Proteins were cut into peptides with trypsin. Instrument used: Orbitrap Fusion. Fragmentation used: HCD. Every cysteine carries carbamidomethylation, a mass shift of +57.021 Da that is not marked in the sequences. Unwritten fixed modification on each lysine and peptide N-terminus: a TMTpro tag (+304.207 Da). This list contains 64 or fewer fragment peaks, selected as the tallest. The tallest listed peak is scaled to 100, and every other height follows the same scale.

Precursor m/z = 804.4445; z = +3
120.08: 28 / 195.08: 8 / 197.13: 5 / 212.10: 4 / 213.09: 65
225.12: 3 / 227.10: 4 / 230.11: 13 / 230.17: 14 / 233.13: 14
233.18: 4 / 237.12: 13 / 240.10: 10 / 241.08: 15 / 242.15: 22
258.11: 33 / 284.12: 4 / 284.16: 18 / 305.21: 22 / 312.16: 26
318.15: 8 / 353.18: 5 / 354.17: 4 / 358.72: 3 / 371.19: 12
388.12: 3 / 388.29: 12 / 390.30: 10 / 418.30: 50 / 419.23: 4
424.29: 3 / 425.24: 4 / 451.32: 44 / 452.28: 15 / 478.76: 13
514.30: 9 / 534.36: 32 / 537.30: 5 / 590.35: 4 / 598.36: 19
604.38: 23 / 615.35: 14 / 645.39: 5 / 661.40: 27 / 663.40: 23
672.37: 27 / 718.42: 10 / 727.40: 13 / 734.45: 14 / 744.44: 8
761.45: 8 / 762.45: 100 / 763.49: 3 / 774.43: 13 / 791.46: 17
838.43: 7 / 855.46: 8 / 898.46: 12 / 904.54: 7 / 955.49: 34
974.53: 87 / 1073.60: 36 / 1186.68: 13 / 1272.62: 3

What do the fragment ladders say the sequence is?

In neutral form, the 3+ precursor at m/z 804.4445 has a mass of 2410.312 Da.

y series from the C-terminal end, starting value H2O + H+ (19.018):
y1 451.32: +432.30 = K(+304.21)
y2 598.36: +147.04 = M(+15.99)
y3 727.40: +129.04 = E
y4 855.46: +128.06 = Q
Last y ion to whole peptide (MH+): 1555.86 = a stretch of undetermined residues

b series, read from the N-terminus, starting from a proton (1.007):
b1 418.30: +417.29 = L/I with the terminal +304.21
b2 604.38: +186.08 = W
b3 661.40: +57.02 = G
b4 762.45: +101.05 = T
b6 974.53: +212.08 = a mass that would fit D + P
b7 1073.60: +99.07 = V
b8 1186.68: +113.08 = L/I

The complement of y 855.46 lies 370.19 from b 1186.68: a stretch of undetermined residues

Reading, N- to C-terminus: LWGT[212.08 Da]VL[370.19 Da]QEM(+15.99)K (unresolved stretches are given as masses). I and L are not distinguished.

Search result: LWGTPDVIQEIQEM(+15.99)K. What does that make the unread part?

PD weighs 212.080, for the gap of 212.08.
QEI weighs 370.185, for the gap of 370.19.
The peptide's calculated mass is 2410.306 Da.

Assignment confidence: 0.99
What each peak is:
ion	m/z
int. PD	213.09
int. QE-CO	230.11
int. QE-H2O	240.10
int. IQ	242.15
int. QE	258.11
whole tag	305.21
int. PDV	312.16
int. IQE-H2O	353.18
int. IQE	371.19
a1+	390.30
b1+	418.30
y4-H2O++	419.23
int. PDVI	425.24
y1+	451.32
y2-CH4SO+	534.36
y2+	598.36
b2+	604.38
b3+	661.40
y3-CH4SO+	663.40
y3+	727.40
a4+	734.45
b4-H2O+	744.44
b4+	762.45
y4-CH4SO+	791.46
y4-NH3+	838.43
y4+	855.46
y5-CH4SO+	904.54
b6+	974.53
b7+	1073.60
b8+	1186.68